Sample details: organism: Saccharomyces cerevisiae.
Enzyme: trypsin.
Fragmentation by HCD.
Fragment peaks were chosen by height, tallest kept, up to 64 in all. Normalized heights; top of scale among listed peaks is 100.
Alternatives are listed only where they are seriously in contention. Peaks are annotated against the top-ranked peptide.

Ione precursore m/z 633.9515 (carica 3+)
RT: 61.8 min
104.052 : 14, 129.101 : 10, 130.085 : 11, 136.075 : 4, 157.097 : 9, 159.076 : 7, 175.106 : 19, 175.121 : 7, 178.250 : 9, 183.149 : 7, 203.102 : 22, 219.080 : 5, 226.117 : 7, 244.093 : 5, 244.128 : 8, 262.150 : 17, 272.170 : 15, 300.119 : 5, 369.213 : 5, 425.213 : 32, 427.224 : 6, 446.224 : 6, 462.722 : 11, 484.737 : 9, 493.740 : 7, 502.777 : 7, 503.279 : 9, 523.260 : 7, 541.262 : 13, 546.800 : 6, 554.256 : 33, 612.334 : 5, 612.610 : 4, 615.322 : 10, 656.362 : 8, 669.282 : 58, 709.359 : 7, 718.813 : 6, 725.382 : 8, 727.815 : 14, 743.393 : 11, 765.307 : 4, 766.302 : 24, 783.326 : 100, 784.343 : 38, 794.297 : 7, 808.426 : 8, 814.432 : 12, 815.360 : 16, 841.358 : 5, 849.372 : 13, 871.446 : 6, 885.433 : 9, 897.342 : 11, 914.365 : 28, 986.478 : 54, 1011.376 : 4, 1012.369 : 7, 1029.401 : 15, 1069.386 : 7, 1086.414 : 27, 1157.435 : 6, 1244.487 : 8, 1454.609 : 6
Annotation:
175.121  y1 +R
262.150  y2 +S
425.213  y3 +Y
554.256  y4 +E
669.282  y5 +D
783.326  y6 +N
914.365  y7 +M
1029.401  y8 +D
1086.414  y9 +G
1157.435  y10 +A
1244.487  y11 +S
1454.609  y13 +PL
727.815  y13++
849.372  y15++ +DK
203.102  b2 +TT
446.224  b4 +DK
656.362  b6 +PL
743.393  b7 +S
814.432  b8 +A
871.446  b9 +G
986.478  b10 +D
493.740  b10++
765.307  y6-H2O
766.302  y6-NH3
897.342  y7-NH3
1011.376  y8-H2O
1012.369  y8-NH3
1069.386  y9-NH3
718.813  y13-H2O++
300.119  b3-H2O
725.382  b7-H2O
427.224  b9-H2O++
484.737  b10-H2O++
175.106  a2
159.076  internal SA
244.093  internal AGD
244.128  internal DK
369.213  internal PLSA
541.262  internal PLSAGD
104.052  immonium M
136.075  immonium Y
Candidate peptides:
1) TTDKPLSAGDMNDEYSR - 99%
Mods: none
Calculated monoisotopic mass: 1898.8316 Da
Order not fixed by the main ion series: D3-K4, P5-L6